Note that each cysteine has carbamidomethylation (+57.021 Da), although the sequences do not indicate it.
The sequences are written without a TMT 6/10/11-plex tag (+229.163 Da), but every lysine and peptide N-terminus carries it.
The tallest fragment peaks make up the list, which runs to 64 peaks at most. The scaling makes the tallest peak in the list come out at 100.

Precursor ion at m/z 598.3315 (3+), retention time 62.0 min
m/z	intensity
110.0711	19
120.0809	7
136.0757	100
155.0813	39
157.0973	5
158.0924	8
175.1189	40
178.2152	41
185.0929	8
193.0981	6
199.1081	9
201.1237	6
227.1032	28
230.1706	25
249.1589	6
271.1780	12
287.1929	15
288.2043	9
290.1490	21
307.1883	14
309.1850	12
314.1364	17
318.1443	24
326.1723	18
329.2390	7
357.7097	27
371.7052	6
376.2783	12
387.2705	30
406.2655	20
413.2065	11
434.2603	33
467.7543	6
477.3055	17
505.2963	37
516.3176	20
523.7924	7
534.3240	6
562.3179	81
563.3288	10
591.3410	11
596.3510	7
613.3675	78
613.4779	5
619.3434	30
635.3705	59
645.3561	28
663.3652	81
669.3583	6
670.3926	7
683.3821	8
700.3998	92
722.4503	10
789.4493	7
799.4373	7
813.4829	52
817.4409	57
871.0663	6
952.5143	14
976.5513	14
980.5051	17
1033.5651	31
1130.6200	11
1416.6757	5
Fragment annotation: 175.1189 = y1 +R, 288.2043 = y2 +L, 387.2705 = y3 +V, 516.3176 = y4 +E, 613.3675 = y5 +P, 307.1883 = y5(2+), 700.3998 = y6 +S, 813.4829 = y7 +L, 976.5513 = y8 +Y, 1033.5651 = y9 +G, 1130.6200 = y10 +P, 287.1929 = b1 +G, 434.2603 = b2 +F, 505.2963 = b3 +A, 562.3179 = b4 +G, 663.3652 = b5 +T, 817.4409 = b7 +PG, 980.5051 = b8 +Y, 158.0924 = y1-17, 271.1780 = y2-17, 645.3561 = b5-18, 799.4373 = b7-18, 406.2655 = a2, 477.3055 = a3, 534.3240 = a4, 635.3705 = a5, 789.4493 = a7, 952.5143 = a8, 155.0813 = internal PG, 157.0973 = internal SP-28, 185.0929 = internal SP, 199.1081 = internal TP, 201.1237 = internal LS, 227.1032 = internal PE, 314.1364 = internal SPE, 318.1443 = internal PGY, 326.1723 = internal PEV, 413.2065 = internal SPEV, 120.0809 = Imm-F, 136.0757 = Imm-Y, 230.1706 = tag ion
Putative peptide: GFAGTPGYLSPEVLR
Reliability: 99%
Next best: none found
Modifications: only the fixed ones
Cleavages seen: 14 of 14
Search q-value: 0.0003

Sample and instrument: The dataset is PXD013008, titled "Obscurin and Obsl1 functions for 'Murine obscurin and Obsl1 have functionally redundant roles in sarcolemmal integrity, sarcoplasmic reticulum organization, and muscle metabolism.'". Sample: Mus musculus. Conditions of this sample: run type: fraction series; material: tibialis anterior muscle. The proteins underwent trypsin digestion. For these measurements the instrument was LTQ Orbitrap Elite and fragmentation was done by HCD.